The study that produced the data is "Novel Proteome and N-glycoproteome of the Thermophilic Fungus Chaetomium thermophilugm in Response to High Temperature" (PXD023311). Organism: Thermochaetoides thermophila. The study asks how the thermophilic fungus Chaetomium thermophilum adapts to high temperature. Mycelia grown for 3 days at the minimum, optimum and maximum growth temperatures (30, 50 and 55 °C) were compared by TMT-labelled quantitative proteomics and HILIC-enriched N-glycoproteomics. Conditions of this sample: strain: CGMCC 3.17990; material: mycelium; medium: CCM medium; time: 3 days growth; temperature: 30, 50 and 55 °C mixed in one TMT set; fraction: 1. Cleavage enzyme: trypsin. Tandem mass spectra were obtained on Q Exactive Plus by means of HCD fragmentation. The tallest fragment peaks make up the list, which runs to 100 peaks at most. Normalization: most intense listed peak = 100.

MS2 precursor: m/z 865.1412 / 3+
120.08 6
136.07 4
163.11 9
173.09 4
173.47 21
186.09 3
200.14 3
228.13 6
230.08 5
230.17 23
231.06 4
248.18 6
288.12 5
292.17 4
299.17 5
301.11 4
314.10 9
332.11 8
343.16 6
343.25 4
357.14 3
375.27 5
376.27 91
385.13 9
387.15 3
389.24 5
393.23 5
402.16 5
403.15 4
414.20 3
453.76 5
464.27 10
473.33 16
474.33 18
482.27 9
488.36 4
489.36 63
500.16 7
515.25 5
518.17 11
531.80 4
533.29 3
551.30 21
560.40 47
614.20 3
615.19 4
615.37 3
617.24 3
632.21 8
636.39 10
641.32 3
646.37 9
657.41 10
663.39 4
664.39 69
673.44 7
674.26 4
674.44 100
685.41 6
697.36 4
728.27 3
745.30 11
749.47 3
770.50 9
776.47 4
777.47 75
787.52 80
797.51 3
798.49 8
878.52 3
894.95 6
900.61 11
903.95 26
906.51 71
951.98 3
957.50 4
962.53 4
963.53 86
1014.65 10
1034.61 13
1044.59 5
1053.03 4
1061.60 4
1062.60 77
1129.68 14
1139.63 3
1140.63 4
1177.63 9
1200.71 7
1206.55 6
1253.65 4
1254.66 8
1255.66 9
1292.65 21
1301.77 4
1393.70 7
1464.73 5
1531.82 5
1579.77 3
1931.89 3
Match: [TMT6plex]-YASIIEGVN[Deamidated]DTADNLLNAIK[TMT6plex]
P(correct): 99%
Calculated mass: 2592.4052 Da; Precursor error: -1.3 ppm; From protein: inositol-3-phosphate synthase (CTHT_0052500, G0SDP4); Protein positions: 272-291; Observed mass: 2592.402 Da; Residues whose order the peaks leave open: none
Labelled peaks:
376.27  y1
489.36  y2
560.40  y3
674.44  y4
787.52  y5
900.61  y6
1014.65  y7
1129.68  y8
1200.71  y9
1301.77  y10
1531.82  y12
393.23  b1
464.27  b2
551.30  b3
664.39  b4
777.47  b5
906.51  b6
963.53  b7
1062.60  b8
1177.63  b9
1292.65  b10
1393.70  b11
1464.73  b12
1579.77  b13
657.41  y4-NH3
770.50  y5-NH3
533.29  b3-H2O
646.37  b4-H2O
1044.59  b8-H2O
636.39  a4
749.47  a5
878.52  a6
1034.61  a8
173.09  int TA
186.09  int NA
200.14  int NL-CO
228.13  int NL
230.08  int DN
231.06  int N[Deamidated]D
288.12  int DTA
299.17  int LNA
301.11  int ADN
314.10  int N[Deamidated]DT-H2O
332.11  int N[Deamidated]DT
343.16  int DNL
387.15  int GVN[Deamidated]D
402.16  int TADN
403.15  int N[Deamidated]DTA
414.20  int ADNL
136.07  Imm-Y
230.17  intact tag